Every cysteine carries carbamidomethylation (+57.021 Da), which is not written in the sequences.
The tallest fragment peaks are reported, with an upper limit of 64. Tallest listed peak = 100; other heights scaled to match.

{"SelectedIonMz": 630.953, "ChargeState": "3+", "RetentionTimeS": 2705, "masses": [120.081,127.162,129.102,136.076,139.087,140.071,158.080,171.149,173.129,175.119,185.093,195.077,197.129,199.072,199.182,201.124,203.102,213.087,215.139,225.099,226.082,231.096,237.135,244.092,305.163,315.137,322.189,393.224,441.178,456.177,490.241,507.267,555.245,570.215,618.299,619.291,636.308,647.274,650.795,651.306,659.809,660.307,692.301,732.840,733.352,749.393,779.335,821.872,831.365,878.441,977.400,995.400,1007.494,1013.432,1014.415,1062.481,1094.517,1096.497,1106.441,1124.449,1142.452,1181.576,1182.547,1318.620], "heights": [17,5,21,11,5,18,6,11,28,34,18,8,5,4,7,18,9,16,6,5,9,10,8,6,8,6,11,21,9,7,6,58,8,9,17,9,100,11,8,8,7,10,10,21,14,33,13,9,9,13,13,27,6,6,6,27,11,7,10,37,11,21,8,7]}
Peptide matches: unidentified

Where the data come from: Proteolytic enzyme: trypsin. The measurements were made on Q Exactive HF.